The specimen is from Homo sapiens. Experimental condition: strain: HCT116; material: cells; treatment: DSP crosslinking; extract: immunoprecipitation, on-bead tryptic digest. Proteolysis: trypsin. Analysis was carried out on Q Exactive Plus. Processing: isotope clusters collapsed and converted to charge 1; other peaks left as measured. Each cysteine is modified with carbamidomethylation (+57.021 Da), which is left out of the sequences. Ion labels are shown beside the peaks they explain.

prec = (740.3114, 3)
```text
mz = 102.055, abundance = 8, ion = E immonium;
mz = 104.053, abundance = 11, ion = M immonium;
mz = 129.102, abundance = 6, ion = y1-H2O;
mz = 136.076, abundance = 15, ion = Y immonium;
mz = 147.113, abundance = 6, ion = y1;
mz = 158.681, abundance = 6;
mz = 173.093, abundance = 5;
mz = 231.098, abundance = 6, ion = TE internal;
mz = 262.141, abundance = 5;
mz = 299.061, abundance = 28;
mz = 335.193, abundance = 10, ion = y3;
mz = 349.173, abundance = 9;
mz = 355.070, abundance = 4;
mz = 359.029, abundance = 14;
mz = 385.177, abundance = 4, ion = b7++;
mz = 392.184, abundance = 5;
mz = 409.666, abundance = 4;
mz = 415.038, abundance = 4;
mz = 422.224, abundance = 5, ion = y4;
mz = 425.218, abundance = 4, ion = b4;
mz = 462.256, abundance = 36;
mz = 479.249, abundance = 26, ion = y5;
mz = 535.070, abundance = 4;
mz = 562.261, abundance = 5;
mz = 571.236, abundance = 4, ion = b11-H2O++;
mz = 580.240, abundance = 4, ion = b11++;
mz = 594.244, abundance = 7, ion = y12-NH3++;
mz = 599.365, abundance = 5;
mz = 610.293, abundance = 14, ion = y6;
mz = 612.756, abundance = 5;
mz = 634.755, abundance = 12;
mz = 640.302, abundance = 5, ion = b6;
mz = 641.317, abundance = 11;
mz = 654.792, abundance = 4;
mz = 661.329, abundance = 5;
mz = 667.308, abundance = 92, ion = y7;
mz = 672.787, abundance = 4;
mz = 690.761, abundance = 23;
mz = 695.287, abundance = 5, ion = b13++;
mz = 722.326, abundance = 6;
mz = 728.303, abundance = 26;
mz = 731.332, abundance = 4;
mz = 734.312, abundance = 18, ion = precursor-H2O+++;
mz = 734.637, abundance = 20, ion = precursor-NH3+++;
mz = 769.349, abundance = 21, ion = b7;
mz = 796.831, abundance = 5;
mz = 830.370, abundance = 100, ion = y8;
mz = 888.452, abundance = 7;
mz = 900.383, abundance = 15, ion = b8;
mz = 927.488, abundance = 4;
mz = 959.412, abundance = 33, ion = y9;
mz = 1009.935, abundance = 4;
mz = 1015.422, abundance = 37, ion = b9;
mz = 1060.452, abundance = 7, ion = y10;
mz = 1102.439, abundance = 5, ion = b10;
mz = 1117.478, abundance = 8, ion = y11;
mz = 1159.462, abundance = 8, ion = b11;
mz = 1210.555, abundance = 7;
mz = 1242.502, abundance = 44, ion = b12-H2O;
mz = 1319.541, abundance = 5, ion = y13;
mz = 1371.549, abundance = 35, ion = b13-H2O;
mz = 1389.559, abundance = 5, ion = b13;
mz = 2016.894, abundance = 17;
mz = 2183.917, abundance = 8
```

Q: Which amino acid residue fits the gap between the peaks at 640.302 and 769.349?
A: Gap: 129.047 | Match: glutamate (E) | Residue mass: 129.043

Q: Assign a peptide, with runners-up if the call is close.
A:
1) VSTHSQEMDSGTEYGMGSSTK 99%

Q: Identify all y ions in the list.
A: y1, y3, y4, y5, y6, y7, y8, y9, y10, y11 and y13.